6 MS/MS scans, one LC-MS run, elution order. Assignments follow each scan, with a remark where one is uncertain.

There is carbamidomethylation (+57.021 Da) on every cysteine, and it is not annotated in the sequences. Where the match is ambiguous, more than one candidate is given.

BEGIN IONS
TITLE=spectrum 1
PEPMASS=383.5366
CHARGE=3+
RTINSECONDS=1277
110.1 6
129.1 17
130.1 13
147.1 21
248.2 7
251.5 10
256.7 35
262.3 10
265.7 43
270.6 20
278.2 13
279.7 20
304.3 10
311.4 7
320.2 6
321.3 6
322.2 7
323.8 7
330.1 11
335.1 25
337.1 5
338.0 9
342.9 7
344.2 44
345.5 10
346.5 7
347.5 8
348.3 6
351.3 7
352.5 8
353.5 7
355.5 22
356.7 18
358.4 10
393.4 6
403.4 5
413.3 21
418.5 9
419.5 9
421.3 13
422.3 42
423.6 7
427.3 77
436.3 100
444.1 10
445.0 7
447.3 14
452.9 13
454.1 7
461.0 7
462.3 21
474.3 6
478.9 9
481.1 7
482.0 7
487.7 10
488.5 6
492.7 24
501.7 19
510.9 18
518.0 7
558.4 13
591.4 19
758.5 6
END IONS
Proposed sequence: (+27.99)-HRVHEALMK, probability 85%
Calculated mass: 1147.5920 Da
Stretches of unproven order: H1-R2
Ion assignments: imm. H (110.1), y(1) (147.1), y(2) (278.2), b(4)++ (279.7), b(2)-H2O (304.3), b(2) (322.2), b(8)+++ or b(5)-H2O++ (335.1), b(5)++ (344.2), b(3) (421.3), b(7)-H2O++ (427.3), b(7)++ (436.3), y(4) (462.3), b(8)++ (501.7), b(4) (558.4), y(5) (591.4), b(6) (758.5)

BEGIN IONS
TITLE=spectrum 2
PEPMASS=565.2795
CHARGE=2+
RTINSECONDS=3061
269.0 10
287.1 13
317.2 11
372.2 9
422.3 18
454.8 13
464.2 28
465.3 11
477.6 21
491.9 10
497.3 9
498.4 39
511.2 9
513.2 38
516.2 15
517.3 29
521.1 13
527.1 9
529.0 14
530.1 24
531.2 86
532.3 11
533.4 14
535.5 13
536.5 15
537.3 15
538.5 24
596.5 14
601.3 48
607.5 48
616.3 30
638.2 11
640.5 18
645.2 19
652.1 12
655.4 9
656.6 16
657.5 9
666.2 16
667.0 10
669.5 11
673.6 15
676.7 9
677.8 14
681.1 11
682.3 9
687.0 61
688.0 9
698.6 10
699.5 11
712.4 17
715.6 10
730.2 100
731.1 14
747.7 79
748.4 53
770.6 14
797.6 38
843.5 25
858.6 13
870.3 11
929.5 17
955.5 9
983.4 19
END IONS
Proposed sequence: (+27.99)-EEIEHFGIK, probability 45%
Ion assignments: b(2)-H2O (269.0), b(2) (287.1), y(3) (317.2), a(3) (372.2), y(7)++ (422.3), y(4) (464.2), y(4) M+1 (465.3), b(4)-H2O (511.2), y(5) (601.3), b(5) (666.2), y(6) (730.2), y(6) M+1 (731.1), y(7) (843.5), b(7) (870.3), b(8) (983.4)

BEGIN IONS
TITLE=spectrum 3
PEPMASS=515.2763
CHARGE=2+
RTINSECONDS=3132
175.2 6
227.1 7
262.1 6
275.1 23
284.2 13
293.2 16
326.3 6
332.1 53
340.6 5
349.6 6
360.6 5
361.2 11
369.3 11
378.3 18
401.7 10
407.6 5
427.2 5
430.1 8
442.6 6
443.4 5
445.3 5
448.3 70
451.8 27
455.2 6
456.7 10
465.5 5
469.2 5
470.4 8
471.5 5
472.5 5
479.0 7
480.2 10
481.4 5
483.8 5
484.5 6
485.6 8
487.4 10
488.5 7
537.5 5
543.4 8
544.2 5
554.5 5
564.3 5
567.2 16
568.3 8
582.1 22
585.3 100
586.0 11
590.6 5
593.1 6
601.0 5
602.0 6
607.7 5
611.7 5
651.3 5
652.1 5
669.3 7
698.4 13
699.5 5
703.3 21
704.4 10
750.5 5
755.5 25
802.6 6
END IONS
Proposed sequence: (+27.99)-VFGLHSVSR, probability 90%
Calculated mass: 1028.5403 Da
Stretches of unproven order: none
Ion assignments: y(1) (175.2), y(2) (262.1), b(2) (275.1), y(5)++ (293.2), b(3) (332.1), y(3) (361.2), y(7)++ (378.3), b(4)-H2O (427.2), b(4) (445.3), y(4) (448.3), y(8)++ (451.8), b(5)-H2O (564.3), y(5) (585.3), b(6)-H2O (651.3), b(6) (669.3), y(6) (698.4), y(6) M+1 (699.5), y(7) (755.5)

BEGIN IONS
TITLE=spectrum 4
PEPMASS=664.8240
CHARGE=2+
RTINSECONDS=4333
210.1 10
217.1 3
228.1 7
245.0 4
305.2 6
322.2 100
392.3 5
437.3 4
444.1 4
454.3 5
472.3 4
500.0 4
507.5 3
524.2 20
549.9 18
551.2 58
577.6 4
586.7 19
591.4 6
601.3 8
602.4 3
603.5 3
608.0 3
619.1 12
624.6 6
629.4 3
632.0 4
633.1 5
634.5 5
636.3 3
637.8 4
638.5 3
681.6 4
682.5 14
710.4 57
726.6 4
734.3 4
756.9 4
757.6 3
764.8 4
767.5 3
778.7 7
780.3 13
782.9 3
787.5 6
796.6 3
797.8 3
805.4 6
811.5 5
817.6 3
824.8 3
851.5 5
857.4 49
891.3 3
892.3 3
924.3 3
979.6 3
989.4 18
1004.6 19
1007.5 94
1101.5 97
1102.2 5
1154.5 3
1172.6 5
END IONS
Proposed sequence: (+27.99)-KAPFFWSDFR, probability 85% / K(+27.99)APFFWSDFR, probability 5%
Calculated mass: 1327.6350 Da
Stretches of unproven order: F9-R10
Ion assignments for the first candidate: b(2)-H2O (210.1), b(2) (228.1), y(2)-NH3 (305.2), y(2) (322.2), y(3) (437.3), b(4)-H2O (454.3), b(4) (472.3), y(4) (524.2), y(8)++ (551.2), y(9)++ (586.7), a(5) (591.4), b(5)-H2O (601.3), b(5)-H2O M+1 (602.4), y(5) (710.4), b(6) (805.4), y(6) (857.4), b(8)-H2O (989.4), y(7) (1004.6), b(8) (1007.5), y(8) (1101.5), y(9) (1172.6)

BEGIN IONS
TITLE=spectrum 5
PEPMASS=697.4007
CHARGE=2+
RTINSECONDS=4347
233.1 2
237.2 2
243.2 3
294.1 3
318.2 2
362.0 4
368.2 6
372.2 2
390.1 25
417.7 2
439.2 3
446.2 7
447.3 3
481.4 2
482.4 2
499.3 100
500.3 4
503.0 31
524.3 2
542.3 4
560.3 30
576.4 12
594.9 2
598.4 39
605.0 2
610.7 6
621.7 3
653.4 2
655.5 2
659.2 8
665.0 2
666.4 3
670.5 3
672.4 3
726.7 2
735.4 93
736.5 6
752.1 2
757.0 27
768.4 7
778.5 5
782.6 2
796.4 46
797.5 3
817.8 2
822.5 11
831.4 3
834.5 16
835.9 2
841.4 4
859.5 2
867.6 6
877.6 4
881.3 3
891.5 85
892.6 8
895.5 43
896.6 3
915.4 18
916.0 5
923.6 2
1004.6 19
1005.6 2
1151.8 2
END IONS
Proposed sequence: (+27.99)-TLFIGVHVPLGGR, probability 85%
Calculated mass: 1392.7878 Da
Stretches of unproven order: T1-L2, P9-R13
Ion assignments: b(2) (243.2), y(7)++ (368.2), b(3)-H2O (372.2), b(3) (390.1), y(8)++ (417.7), y(9)++ (446.2), y(5) (499.3), y(5) M+1 (500.3), y(10)++ (503.0), b(5)-H2O (542.3), b(5) (560.3), y(11)++ (576.4), y(6) (598.4), y(7) (735.4), y(7) M+1 (736.5), a(7) (768.4), b(7)-H2O (778.5), b(7) (796.4), b(7) M+1 (797.5), y(8) (834.5), y(9) (891.5), y(9) M+1 (892.6), b(8) (895.5), b(8) M+1 (896.6), y(10) (1004.6), y(10) M+1 (1005.6), y(11) (1151.8)

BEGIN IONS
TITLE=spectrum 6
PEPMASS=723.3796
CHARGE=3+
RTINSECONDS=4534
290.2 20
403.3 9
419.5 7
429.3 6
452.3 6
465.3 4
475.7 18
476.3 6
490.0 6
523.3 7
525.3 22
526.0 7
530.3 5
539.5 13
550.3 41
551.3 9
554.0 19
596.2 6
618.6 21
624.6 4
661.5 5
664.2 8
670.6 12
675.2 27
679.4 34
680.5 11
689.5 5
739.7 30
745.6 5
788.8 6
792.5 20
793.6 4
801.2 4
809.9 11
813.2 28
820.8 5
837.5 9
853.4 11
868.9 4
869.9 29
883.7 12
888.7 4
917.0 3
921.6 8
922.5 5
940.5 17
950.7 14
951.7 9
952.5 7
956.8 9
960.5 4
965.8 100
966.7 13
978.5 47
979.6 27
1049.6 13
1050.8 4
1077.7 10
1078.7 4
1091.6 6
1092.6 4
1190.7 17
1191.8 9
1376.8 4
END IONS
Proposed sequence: (+27.99)-IPPGAEASNILVGELEFLDR, probability 30%
Ion assignments: y(2) (290.2), y(3) (403.3), y(9)++ (539.5), y(4) (550.3), y(4) M+1 (551.3), b(13)++ (624.6), y(5)-H2O (661.5), y(5) (679.4), y(5) M+1 (680.5), b(15)++ (745.6), y(6) (792.5), y(6) M+1 (793.6), b(16)++ (809.9), y(15)++ (853.4), b(17)++ (883.7), y(16)++ (888.7), y(17)++ (917.0), y(7) (921.6), y(7) M+1 (922.5), y(18)++ (965.8), y(8) or b(10) (978.5), y(9) (1077.7), y(9) M+1 (1078.7), b(11) (1091.6), b(11) M+1 (1092.6), y(10) or b(12) (1190.7), b(14) (1376.8)

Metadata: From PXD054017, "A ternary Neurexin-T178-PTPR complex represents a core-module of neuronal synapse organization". The study covers Mus musculus and Rattus norvegicus. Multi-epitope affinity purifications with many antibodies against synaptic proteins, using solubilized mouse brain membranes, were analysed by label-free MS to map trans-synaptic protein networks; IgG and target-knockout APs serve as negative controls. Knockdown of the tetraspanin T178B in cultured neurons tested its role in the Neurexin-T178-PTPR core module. Sample conditions: material: brain membrane fraction; treatment: affinity purification with anti-TAFA2; method: Orbitrap Elite, CID top10. The digesting enzyme was trypsin. Frag. method: CID. Fragment m/z values are accurate only to about 0.5.